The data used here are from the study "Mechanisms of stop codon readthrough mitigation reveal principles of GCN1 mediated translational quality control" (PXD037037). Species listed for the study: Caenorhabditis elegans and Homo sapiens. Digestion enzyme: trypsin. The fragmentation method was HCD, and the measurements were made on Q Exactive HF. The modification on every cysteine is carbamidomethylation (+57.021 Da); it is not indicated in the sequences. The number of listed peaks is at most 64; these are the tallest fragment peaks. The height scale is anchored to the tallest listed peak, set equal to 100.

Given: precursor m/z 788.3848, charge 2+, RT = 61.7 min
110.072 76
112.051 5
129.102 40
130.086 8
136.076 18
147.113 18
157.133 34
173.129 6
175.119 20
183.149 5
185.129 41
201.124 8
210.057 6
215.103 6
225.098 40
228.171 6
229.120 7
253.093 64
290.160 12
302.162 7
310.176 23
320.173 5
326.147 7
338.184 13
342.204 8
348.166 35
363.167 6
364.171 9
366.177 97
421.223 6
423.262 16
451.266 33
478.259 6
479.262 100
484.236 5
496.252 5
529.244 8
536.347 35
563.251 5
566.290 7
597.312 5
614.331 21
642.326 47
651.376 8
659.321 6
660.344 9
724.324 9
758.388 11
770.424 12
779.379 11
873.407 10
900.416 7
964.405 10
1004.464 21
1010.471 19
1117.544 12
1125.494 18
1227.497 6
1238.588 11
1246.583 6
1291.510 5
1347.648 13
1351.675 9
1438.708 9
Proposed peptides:
1) HSLIDHDVYYSAR - 0.99
Modified residues: none
Elemental formula: C70H102N20O22
Theoretical neutral mass: 1574.7478 Da
Error: +4.6 ppm
Matched intensity: 46%
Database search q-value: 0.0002
Precursor neutral mass: 1574.755 Da
Residues whose order the peaks leave open: Y10-A12
Matched peaks: 110.072 (immonium H) | 136.076 (immonium Y) | 175.119 (y1) | 225.098 (b2) | 320.173 (b3-H2O) | 338.184 (b3) | 342.204 (int LID) | 366.177 (int IDH) | 451.266 (b4) | 479.262 (int LIDH) | 496.252 (y4) | 563.251 (y9++) | 566.290 (b5) | 659.321 (y5) | 758.388 (y6) | 779.379 (precursor-H2O++) | 873.407 (y7) | 1010.471 (y8) | 1125.494 (y9) | 1238.588 (y10) | 1351.675 (y11) | 1438.708 (y12)